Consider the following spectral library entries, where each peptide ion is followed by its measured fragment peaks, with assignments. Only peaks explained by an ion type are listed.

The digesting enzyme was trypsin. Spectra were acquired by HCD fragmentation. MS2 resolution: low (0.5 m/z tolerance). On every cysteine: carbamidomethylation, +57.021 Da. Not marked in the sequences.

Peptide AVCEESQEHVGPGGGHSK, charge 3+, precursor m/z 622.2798
143.10: 1000 = a(2)
171.13: 346 = b(2)
234.20: 222 = y(2)
542.32: 98 = y(6)
638.96: 66 = y(13) 2+
639.47: 349 = y(7)
640.35: 93 = y(7) M+1
678.41: 202 = y(8)-H2O
679.39: 69 = y(8)-H2O M+1
696.49: 802 = y(8)
697.45: 309 = y(8) M+1
703.41: 82 = y(14) 2+
795.56: 205 = y(9)
796.57: 111 = y(9) M+1
916.49: 69 = b(8)-NH3
932.64: 175 = y(10)
933.62: 124 = y(10) M+1
1061.68: 97 = y(11)
P(correct): 0.99

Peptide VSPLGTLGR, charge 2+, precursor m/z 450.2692
157.12: 186 = y(1)-H2O
159.11: 335 = a(2)
169.10: 139 = b(2)-H2O
175.09: 249 = y(1)
187.15: 138 = b(2)
446.42: 84 = y(4)
503.34: 1000 = y(5)
504.27: 235 = y(5) M+1
616.52: 628 = y(6)
617.44: 267 = y(6) M+1
713.47: 376 = y(7)
P(correct): 0.99

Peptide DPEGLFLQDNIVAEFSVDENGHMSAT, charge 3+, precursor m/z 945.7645
195.12: 194 = b(2)-H2O
213.10: 230 = b(2)
399.30: 281 = b(4)
512.30: 602 = b(5)
546.30: 334 = y(5)
659.30: 467 = b(6)
660.40: 220 = b(6) M+1
772.49: 820 = b(7)
846.32: 186 = y(8)
900.66: 340 = b(8)
901.57: 213 = b(8) M+1
961.49: 460 = y(9)
962.45: 223 = y(9) M+1
997.54: 182 = b(9)-H2O
1015.70: 494 = b(9)
1129.64: 1000 = b(10)
1130.64: 760 = b(10) M+1
1147.55: 451 = y(11)
1148.45: 202 = y(11) M+1
1225.78: 256 = b(11)-NH3
1242.77: 589 = b(11)
1243.73: 498 = b(11) M+1
P(correct): 0.99